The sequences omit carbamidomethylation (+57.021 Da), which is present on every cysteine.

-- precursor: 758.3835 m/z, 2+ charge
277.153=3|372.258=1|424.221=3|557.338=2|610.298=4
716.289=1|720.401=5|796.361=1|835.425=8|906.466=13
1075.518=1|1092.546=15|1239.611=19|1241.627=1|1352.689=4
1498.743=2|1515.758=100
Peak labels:
- y3, 372.258
- y5, 557.338
- y6, 720.401
- y7, 835.425
- y8, 906.466
- y9, 1092.546
- y10, 1239.611
- y11, 1352.689
- b2, 277.153
- b3, 424.221
- b4, 610.298
- b6, 796.361
- y9-NH3, 1075.518
- parent, 1515.758
Suggested sequence: YLFWADYGQKPK
Confidence: 0.99
Modified residues: none
Formula: C75H102N16O18
Precursor mass error: -2.2 ppm
Cleavages seen: 8 of 11
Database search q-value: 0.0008
Taxon: Mus musculus
Neutral mass: 1514.752 Da

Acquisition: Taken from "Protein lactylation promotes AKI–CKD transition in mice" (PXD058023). The sample was obtained from Mus musculus. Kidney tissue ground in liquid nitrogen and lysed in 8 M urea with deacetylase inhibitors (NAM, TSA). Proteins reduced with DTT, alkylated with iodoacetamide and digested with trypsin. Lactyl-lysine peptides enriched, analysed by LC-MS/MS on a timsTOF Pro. The sample: material: kidney. The digestion used trypsin. Acquisition instrument: timsTOF Pro. Fragments with a clear isotope pattern were recalculated as singly charged ions.